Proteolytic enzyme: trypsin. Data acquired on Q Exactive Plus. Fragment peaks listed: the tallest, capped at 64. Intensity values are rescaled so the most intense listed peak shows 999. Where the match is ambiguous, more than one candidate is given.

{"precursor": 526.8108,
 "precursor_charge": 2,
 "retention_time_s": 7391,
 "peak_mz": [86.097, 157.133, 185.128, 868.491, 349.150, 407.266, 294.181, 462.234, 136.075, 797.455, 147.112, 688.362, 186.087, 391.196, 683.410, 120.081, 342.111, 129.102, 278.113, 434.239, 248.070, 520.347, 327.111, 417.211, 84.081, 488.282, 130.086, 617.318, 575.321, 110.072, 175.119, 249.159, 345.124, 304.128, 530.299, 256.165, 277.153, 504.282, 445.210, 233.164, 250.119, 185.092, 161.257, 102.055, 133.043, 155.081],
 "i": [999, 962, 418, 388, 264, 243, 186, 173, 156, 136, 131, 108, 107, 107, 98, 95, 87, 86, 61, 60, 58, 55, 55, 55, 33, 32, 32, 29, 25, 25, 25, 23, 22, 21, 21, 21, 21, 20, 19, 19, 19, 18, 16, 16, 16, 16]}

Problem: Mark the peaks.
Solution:
imm K-NH3	84.08
imm L/I	86.10
imm F	120.08
y1-H2O	129.10
y1-NH3	130.09
imm Y	136.08
y1	147.11
a2	157.13
b2	185.13
internal AN	186.09
internal NY-CO	250.12
b3	256.17
y2-NH3	277.15
internal NY	278.11
y2	294.18
internal ANY	349.15
internal NYI	391.20
y3	407.27
internal LANY	462.23
internal NYIL	504.28
y4	520.35
y5	683.41
y6	797.46
y7	868.49

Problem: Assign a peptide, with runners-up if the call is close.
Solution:
1) ALANYILFK - near certain

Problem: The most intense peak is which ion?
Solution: The peak at m/z 86.097 is assigned to imm L/I, which represents the immonium ion of leucine or isoleucine.